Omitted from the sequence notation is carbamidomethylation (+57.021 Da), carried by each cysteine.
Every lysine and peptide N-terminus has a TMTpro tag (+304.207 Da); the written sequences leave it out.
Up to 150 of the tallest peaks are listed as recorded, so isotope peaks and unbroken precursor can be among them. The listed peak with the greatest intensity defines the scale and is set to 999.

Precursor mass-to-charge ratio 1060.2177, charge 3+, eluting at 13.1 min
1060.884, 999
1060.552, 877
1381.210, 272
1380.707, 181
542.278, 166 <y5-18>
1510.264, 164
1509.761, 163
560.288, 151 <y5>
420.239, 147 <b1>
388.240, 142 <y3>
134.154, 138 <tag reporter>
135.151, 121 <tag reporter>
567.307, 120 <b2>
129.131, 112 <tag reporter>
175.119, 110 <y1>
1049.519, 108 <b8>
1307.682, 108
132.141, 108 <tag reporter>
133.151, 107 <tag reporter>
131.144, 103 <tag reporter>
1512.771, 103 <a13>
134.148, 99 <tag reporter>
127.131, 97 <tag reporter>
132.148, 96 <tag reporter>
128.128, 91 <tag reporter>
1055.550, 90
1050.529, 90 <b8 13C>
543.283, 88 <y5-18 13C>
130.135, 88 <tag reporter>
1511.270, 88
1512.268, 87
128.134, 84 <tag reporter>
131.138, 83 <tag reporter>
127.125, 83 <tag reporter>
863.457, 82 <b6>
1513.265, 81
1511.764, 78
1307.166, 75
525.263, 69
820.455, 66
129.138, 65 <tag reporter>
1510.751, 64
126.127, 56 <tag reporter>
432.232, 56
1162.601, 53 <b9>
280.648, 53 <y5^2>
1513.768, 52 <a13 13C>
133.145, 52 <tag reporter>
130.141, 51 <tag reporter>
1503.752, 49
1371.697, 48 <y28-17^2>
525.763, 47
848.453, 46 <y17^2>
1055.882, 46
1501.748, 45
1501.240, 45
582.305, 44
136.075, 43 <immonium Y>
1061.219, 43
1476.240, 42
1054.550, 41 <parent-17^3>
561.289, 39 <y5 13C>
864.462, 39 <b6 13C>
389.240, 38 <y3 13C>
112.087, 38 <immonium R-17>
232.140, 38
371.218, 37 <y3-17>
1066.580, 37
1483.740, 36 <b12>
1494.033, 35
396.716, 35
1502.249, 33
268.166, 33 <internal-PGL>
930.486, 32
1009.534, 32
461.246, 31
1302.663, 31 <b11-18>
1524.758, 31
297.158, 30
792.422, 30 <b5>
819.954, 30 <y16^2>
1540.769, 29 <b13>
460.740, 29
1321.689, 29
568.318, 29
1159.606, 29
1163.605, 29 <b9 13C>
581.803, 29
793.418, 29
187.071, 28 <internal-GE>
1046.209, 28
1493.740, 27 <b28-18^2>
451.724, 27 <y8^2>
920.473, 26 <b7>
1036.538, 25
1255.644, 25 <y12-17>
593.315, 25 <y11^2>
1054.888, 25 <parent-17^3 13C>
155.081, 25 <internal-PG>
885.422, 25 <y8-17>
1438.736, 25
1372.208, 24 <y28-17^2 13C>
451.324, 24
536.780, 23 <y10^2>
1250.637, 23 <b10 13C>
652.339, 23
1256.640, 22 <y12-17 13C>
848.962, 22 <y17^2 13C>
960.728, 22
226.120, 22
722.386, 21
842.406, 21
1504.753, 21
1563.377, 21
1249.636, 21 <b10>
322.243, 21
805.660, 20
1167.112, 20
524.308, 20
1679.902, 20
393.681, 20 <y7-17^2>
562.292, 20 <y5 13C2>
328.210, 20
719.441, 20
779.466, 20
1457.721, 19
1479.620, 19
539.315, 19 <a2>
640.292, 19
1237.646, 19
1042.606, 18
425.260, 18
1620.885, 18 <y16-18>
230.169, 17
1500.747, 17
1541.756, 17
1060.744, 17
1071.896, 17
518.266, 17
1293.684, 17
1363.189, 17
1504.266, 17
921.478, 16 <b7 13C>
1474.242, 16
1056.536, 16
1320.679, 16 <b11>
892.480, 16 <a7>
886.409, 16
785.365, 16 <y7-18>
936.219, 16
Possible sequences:
* DFPGAAGEISAYGPGLVSIAVVQDGDGRR [high]
Calculated mass: 3177.6379 Da
Backbone bonds with an ion: 17 of 28
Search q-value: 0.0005
From protein: Band 4.1-like protein 2 (EPB41L2, O43491)
Position in protein: 566-594

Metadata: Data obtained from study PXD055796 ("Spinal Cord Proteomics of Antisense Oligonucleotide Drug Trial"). Sample origin: Homo sapiens. Experimental condition: run type: fraction series; material: spinal cord tissue; extract: high-pH reversed-phase peptide fraction; fraction: 86. The peptides result from digestion with trypsin. Instrument: Orbitrap Astral (fragmentation by HCD).